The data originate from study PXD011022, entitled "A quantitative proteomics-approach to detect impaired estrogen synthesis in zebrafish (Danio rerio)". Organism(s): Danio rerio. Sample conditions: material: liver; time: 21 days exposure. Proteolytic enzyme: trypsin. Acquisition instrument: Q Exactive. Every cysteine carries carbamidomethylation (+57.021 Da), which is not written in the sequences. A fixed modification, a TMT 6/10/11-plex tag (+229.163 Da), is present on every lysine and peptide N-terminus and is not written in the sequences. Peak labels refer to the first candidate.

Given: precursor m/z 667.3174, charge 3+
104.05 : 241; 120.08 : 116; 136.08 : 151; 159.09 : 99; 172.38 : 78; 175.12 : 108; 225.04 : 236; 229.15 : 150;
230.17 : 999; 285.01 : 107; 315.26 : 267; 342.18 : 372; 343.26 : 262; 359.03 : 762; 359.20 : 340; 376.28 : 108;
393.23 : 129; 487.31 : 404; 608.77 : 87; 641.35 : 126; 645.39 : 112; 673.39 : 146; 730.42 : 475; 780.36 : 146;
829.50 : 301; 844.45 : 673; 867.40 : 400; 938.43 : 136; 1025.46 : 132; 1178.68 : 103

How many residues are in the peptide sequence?
The peptide has 17 residues.

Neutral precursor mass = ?
Subtract 1.00728 from the m/z and multiply the result by 3: 1998.930 Da.

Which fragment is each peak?
imm M 104.05 | imm Y 136.08 | imm W 159.09 | y1 175.12 | intact tag 230.17 | a1 315.26 | y3-NH3 342.18 | b1 343.26 | y3 359.20 | b3 487.31 | a4 645.39 | b4 673.39 | b5 730.42 | y7 780.36 | b6 844.45 | y8 867.40 | y9 938.43 | y10 1025.46

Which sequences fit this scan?
ISGWGNMSASGSNYPSR (99%)

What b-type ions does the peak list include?
b1, b3, b4, b5 and b6.

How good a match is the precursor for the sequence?
theoretical_mz=667.3213; error=-5.8 ppm.